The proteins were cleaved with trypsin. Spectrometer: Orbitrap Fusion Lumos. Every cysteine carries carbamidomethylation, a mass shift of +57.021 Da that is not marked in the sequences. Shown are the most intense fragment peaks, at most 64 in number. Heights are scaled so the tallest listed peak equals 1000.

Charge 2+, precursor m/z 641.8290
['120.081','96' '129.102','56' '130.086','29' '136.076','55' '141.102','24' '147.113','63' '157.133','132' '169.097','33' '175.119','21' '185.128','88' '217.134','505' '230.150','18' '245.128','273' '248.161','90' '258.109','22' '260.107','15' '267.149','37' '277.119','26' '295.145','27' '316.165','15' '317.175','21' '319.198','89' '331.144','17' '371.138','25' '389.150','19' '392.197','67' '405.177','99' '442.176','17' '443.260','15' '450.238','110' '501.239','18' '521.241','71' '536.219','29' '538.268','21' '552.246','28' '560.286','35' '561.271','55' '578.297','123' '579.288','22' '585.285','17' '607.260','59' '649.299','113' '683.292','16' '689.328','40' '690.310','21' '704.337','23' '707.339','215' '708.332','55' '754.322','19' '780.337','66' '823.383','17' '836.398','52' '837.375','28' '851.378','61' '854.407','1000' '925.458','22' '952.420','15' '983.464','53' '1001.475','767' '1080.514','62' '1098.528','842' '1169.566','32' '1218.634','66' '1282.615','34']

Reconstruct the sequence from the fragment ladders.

The precursor at m/z 641.8290, charge 2+, has a neutral mass of 1281.643 Da.

y ladder (C-terminus first), start = water + proton (19.018):
y1 147.113: +128.095 = K
y2 248.161: +101.048 = T
y3 319.198: +71.037 = A
y4 450.238: +131.040 = M
y5 578.297: +128.059 = Q
y6 707.339: +129.042 = E
y7 854.407: +147.068 = F
y8 1001.475: +147.068 = F
y9 1098.528: +97.053 = P
y10 1169.566: +71.038 = A
Final y -> MH+: 113.08 = L/I

The matched sequence, IAPFFEQMATK, has a theoretical mass of 1281.643 Da. Note that the steps do not separate L from I.

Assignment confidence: 99%
Identified fragments: imm F 120.081, y1-H2O+ 129.102, y1-NH3+ 130.086, internal AP-CO 141.102, y1+ 147.113, a2+ 157.133, internal AP 169.097, b2+ 185.128, internal PF-CO 217.134, y2-H2O+ 230.150, internal PF 245.128, y2+ 248.161, internal EQ 258.109, internal QM 260.107, internal FF-CO 267.149, internal FE 277.119, internal FF 295.145, internal APF 316.165, y3+ 319.198, internal QMA 331.144, internal EQM-H2O 371.138, internal EQM 389.150, internal PFF 392.197, internal FEQ 405.177, y4+ 450.238, y8++ 501.239, internal PFFE 521.241, internal FEQM 536.219, internal FFEQ 552.246, y5-H2O+ 560.286, y5-NH3+ 561.271, y5+ 578.297, y10++ 585.285, internal PFFEQ 649.299, y6-H2O+ 689.328, y6-NH3+ 690.310, y6+ 707.339, internal PFFEQM 780.337, y7-H2O+ 836.398, y7-NH3+ 837.375, y7+ 854.407, y8-H2O+ 983.464, y8+ 1001.475, y9-H2O+ 1080.514, y9+ 1098.528, y10+ 1169.566